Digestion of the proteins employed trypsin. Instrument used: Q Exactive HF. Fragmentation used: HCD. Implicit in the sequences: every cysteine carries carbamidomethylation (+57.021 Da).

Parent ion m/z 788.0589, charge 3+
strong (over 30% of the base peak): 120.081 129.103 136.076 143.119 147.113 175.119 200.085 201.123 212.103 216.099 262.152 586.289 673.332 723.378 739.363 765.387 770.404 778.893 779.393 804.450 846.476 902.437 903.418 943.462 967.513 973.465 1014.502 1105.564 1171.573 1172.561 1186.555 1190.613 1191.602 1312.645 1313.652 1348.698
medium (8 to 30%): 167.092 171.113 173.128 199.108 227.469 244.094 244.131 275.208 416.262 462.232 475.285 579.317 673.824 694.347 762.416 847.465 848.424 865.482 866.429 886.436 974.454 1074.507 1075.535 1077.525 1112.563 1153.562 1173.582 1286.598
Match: GATHLVDATQNTDAYTEVSGALK [0.90]
Mods: none
Precursor mass error: +4.2 ppm
Intensity explained: 19%
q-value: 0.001
Neutral mass: 2361.155 Da
Fragment annotation: {"129.103": "y1-H2O", "804.450": "y8", "136.076": "imm(Y)", "765.387": "b8", "147.113": "y1", "212.103": "b3-H2O", "967.513": "y9", "1153.562": "y11", "848.424": "b9-H2O", "475.285": "y5", "866.429": "b9", "579.317": "b6", "694.347": "b7"}